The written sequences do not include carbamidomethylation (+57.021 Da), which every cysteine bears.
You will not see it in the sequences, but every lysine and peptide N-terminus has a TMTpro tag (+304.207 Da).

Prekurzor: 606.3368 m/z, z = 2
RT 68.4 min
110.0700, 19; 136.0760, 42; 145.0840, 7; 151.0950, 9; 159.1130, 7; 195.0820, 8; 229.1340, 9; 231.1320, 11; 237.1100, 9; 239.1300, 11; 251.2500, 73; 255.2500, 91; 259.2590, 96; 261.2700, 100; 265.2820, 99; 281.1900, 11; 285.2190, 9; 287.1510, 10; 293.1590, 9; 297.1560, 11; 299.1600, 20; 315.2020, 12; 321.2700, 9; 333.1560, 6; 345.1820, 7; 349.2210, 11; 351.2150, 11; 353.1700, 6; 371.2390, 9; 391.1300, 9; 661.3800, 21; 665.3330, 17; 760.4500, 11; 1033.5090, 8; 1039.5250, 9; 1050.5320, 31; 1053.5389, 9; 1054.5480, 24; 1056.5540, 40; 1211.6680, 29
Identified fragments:
665.33 → y5
661.38 → b3
760.45 → b4
1211.67 → prec
136.08 → imm(Y)
Best hit: IENVYNR
Confidence: 90%
Close rivals: nothing close
Chemical formula: C47[13C]7H87N13[15N]2O16; Theoretical neutral mass: 1210.6631 Da; Mass error: -3.3 ppm; Matched intensity: 13%; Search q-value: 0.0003; Precursor neutral mass: 1210.659 Da; Residues whose order the peaks leave open: I1-E2, Y5-R7

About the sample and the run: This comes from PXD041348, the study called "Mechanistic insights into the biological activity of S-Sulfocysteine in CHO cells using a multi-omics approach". Taxon: Cricetulus griseus. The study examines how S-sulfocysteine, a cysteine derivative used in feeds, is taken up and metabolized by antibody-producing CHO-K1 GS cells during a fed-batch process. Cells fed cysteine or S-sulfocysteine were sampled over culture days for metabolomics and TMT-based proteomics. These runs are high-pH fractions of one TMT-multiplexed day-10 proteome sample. Sample conditions: run type: fraction series; strain: CHO-K1 GS; material: cells; extract: tryptic peptides, high pH reversed-phase fraction; fraction: fraction 2. Enzyme: trypsin. Mass spectrometer used: timsTOF Pro.